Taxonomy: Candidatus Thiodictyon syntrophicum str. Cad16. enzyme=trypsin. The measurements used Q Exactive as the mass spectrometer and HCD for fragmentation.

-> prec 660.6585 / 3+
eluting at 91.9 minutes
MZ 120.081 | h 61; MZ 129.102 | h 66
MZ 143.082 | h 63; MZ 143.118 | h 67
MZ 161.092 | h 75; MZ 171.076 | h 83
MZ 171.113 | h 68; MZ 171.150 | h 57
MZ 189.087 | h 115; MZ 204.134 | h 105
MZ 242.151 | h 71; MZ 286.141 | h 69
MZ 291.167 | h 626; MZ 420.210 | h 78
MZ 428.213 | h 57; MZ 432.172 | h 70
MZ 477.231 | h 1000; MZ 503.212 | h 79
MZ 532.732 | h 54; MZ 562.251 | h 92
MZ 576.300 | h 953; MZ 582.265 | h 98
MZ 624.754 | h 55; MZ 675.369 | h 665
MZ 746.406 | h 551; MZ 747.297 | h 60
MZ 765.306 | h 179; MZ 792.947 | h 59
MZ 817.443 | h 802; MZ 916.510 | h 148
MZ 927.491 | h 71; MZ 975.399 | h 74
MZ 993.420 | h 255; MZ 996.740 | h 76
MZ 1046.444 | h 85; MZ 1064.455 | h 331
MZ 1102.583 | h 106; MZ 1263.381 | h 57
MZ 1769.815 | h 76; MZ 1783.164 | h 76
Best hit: STDGAAFDLDAVAAVVGESGK - 0.99
Modifications: none
Explained intensity: 89%
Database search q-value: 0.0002
Protein match: Chemical-damaging agent resistance protein C (THSYN_05180, A0A2K8UGK8)
Species: Candidatus Thiodictyon
Precursor neutral mass: 1978.954 Da
Order not shown by the fragments: S1-T2, D3-A5, F7-D8, G20-K21
Fragment annotation:
MZ 120.081 | h 61 | label F immonium; MZ 129.102 | h 66 | label y1-H2O
MZ 143.082 | h 63 | label internal AA; MZ 143.118 | h 67 | label internal AV-CO
MZ 161.092 | h 75 | label a2; MZ 171.076 | h 83 | label b2-H2O
MZ 171.113 | h 68 | label internal AV; MZ 171.150 | h 57 | label n/a
MZ 189.087 | h 115 | label b2; MZ 204.134 | h 105 | label y2
MZ 242.151 | h 71 | label internal AVA; MZ 286.141 | h 69 | label internal DAV
MZ 291.167 | h 626 | label y3; MZ 420.210 | h 78 | label y4
MZ 428.213 | h 57 | label n/a; MZ 432.172 | h 70 | label b5
MZ 477.231 | h 1000 | label y5; MZ 503.212 | h 79 | label b6
MZ 532.732 | h 54 | label n/a; MZ 562.251 | h 92 | label n/a
MZ 576.300 | h 953 | label y6; MZ 582.265 | h 98 | label n/a
MZ 624.754 | h 55 | label n/a; MZ 675.369 | h 665 | label y7
MZ 746.406 | h 551 | label y8; MZ 747.297 | h 60 | label b8-H2O
MZ 765.306 | h 179 | label b8; MZ 792.947 | h 59 | label n/a
MZ 817.443 | h 802 | label y9; MZ 916.510 | h 148 | label y10
MZ 927.491 | h 71 | label n/a; MZ 975.399 | h 74 | label b10-H2O
MZ 993.420 | h 255 | label b10; MZ 996.740 | h 76 | label n/a
MZ 1046.444 | h 85 | label b11-H2O; MZ 1064.455 | h 331 | label b11
MZ 1102.583 | h 106 | label y12; MZ 1263.381 | h 57 | label n/a
MZ 1769.815 | h 76 | label n/a; MZ 1783.164 | h 76 | label n/a